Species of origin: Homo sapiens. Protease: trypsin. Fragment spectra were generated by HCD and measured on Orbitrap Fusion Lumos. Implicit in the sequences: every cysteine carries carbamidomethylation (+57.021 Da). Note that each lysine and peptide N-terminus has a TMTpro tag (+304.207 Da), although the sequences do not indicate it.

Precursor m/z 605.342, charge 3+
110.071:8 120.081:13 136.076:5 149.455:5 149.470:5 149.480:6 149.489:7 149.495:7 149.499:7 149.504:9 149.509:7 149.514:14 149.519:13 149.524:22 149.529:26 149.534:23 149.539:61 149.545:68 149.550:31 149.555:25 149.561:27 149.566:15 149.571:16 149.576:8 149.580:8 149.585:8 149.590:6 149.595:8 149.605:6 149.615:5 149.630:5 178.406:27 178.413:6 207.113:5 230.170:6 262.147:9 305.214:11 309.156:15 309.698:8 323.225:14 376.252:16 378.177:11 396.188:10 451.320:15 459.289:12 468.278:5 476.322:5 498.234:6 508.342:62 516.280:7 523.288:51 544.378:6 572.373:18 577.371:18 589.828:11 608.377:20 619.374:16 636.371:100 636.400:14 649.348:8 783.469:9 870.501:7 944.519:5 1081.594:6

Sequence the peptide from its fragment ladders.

At charge 3+, a precursor m/z of 605.342 gives a neutral mass of 1813.004 Da.

For the y series, read from the C-terminus and start from water plus a proton (19.018):
y1 451.320: +432.302 = K(+304.21)
y2 508.342: +57.022 = G
y3 636.400: +128.058 = Q
y4 783.469: +147.069 = F
y5 870.501: +87.032 = S
y7 1081.594: +211.093 = a gap consistent with N + P
From the final y ion to the full peptide (MH+): 732.42 = unidentified residues

b series | from N-terminus | start H+ (1.007):
b1 376.252: +375.245 = A with the terminal +304.21
b2 523.288: +147.036 = M(+15.99)
b3 636.371: +113.083 = L/I
b? 944.519: +308.148 = unidentified residues

Between the cleavages of b 636.371 and y 1081.594, by the precursor mass: 97.05 = P

These steps get as far as AM(ox)LP[211.093 Da]SFQGK, leaving the gaps open. Any L could be I.

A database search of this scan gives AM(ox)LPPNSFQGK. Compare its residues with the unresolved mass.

211.093 = PN (calculated 211.096)
The whole peptide comes to 1813.005 Da, against 1813.004 measured.

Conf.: 0.99
Peaks accounted for:
451.32	y1
508.34	y2
636.40	y3
783.47	y4
870.50	y5
1081.59	y7
589.83	y8²⁺
376.25	b1
523.29	b2
636.37	b3
944.52	b6
619.37	y3-NH3
459.29	b2-CH4SO
572.37	b3-CH4SO
608.38	a3
309.16	int PPN
396.19	int PPNS
120.08	imm(F)
305.21	whole tag